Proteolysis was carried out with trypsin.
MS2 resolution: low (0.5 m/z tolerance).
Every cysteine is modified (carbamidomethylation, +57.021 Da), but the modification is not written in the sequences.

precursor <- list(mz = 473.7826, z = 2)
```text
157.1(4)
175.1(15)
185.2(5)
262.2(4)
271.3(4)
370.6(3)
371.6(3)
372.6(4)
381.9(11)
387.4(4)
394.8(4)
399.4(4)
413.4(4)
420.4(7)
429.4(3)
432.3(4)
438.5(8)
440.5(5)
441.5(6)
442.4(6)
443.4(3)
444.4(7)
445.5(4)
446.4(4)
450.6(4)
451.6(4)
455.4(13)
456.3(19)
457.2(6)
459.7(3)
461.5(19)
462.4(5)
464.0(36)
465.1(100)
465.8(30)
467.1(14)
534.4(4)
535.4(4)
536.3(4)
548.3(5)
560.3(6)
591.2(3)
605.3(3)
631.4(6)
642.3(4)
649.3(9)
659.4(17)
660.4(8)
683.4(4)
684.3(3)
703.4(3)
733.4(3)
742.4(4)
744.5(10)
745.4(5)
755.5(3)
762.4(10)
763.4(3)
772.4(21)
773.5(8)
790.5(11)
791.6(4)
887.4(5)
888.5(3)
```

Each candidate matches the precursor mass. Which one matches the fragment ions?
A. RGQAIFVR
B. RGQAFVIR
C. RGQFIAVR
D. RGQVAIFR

The answer is B, RGQAFVIR.

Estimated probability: 99%
Identified fragments: y1-H2O 157.1, y1 175.1, y2-NH3 271.3, prec-H2O^2 465.1, prec-NH3^2 465.8, y4 534.4, b5 560.3, y5 605.3, a6 631.4, b6-NH3 642.3, b6 659.4, b6 13C 660.4, y6 733.4, a7 744.5, b7-NH3 755.5, b7 772.4, y7 790.5, y7 13C 791.6